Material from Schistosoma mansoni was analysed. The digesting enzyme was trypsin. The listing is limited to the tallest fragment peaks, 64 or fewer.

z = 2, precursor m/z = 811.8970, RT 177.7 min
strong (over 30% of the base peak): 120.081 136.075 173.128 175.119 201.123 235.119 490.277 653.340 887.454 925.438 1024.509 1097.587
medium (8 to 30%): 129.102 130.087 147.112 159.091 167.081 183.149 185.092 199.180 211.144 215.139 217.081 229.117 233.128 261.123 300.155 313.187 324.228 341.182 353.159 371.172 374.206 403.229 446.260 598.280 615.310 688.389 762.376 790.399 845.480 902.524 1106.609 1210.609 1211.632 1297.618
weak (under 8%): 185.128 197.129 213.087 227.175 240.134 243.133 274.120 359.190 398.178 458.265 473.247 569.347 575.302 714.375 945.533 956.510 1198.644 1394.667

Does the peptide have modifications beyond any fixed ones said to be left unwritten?
No, there is none to report.

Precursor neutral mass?
1621.779 Da, from (m/z − 1.00728) × 2.

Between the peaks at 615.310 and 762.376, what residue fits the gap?
The spacing comes out at 147.066. That corresponds to phenylalanine (F), residue mass 147.068.

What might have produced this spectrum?
DLPSWVYFPDVER
Match confidence: 99%
Other candidates: none

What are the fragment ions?
y1+ 175.119, y3+ 403.229, y5+ 615.310, y6+ 762.376, y7+ 925.438, y8+ 1024.509, y10+ 1297.618, y11+ 1394.667, b2+ 229.117, y5-NH3+ 598.280, a2+ 201.123, internal PSW-H2O 353.159, internal PSW 371.172, immonium F 120.081, immonium Y 136.075, immonium W 159.091

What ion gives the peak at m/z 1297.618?
m/z 1297.618 is assigned as y10+, that is, the last 10 residues (SWVYFPDVER), charge 1+.

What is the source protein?
C2 domain-containing protein (A0A5K4F3F5), residues 94 to 106.

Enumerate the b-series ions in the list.
b2.